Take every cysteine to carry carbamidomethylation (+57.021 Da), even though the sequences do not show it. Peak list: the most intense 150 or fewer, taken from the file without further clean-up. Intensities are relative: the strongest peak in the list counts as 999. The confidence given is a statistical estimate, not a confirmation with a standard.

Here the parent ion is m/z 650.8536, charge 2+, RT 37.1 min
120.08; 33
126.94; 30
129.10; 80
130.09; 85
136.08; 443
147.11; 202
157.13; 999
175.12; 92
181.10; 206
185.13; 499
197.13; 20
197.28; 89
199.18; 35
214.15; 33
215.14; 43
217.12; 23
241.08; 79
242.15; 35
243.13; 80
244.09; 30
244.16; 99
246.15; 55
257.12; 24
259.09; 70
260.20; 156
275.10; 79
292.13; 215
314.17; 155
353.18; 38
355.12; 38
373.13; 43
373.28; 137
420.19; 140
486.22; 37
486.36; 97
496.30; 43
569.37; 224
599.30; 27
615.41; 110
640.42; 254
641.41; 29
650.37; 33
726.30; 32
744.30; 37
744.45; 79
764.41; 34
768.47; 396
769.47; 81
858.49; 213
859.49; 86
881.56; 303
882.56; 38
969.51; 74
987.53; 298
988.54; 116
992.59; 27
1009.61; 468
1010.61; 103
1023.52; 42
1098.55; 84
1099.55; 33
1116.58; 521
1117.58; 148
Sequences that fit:
1. ALEENEELLLK (confidence 99%)
Mods: none
Calculated monoisotopic mass: 1299.6922 Da
Precursor mass error: +0.3 ppm
Cleavages seen: 9 of 10
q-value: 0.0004
Source protein: Ran-specific GTPase-activating protein (RANBP1, A0A2B4SV05)
Order not shown by the fragments: A1-L2
Marked peaks: 147.11 = y1 | 260.20 = y2 | 373.28 = y3 | 486.36 = y4 | 615.41 = y5 | 744.45 = y6 | 858.49 = y7 | 987.53 = y8 | 1116.58 = y9 | 185.13 = b2 | 314.17 = b3 | 129.10 = y1-H2O | 130.09 = y1-NH3 | 157.13 = a2 | 215.14 = LE-CO internal | 241.08 = EE-H2O internal | 243.13 = LE internal | 244.09 = EN internal | 259.09 = EE internal | 355.12 = EEN-H2O internal | 373.13 = EEN internal | 486.22 = LEEN internal | 859.49 = y7 iso1 | 988.54 = y8 iso1 | 1117.58 = y9 iso1

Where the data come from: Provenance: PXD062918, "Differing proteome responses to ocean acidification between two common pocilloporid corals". Derived from Stylophora pistillata. Experimental condition: material: whole body tissue; treatment: seawater pCO2 ~940 ppm; time: 62 days; medium: seawater at 28 C; method: Q Exactive HF, label-free. Protease: trypsin. Fragmentation method: HCD.